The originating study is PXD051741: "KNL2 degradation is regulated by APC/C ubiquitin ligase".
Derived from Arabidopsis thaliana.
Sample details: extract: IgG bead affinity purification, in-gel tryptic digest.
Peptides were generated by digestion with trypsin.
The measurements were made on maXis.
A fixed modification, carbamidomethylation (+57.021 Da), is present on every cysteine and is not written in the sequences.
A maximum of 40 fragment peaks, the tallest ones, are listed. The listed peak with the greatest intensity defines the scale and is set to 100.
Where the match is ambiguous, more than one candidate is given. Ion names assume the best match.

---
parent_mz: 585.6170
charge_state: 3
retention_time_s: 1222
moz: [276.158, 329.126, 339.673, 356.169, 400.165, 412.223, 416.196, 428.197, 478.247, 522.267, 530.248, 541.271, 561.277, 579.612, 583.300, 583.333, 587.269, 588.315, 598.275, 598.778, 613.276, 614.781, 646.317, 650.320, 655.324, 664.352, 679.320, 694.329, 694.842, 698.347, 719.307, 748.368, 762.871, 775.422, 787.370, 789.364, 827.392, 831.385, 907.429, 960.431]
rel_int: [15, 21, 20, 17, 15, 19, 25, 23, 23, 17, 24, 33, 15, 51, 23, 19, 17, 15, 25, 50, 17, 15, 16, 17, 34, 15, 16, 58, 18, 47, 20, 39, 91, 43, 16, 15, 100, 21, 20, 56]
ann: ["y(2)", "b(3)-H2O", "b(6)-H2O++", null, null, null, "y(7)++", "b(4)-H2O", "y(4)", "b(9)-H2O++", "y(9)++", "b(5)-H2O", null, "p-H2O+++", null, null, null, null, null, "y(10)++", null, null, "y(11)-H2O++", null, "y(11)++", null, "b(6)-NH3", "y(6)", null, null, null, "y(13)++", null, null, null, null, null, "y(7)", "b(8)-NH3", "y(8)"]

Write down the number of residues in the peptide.
15 residues in total.

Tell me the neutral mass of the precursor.
Taking the proton mass 1.00728 off the m/z and then multiplying by 3 gives 1753.829 Da.

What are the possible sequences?
QMSVIHVEHSETTEK [secure, 99%]

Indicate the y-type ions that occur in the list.
y2, y4, y6, y7, y8, y9, y10, y11 and y13.

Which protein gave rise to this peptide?
DNA-directed RNA polymerase II subunit RPB1 (NRPB1, P18616), residues 30 to 44; number of other genes with the same peptide: 1.

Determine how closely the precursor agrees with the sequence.
The calculated m/z is 585.6174, so the error is -0.8 ppm.

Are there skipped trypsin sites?
Missed cleavages: none.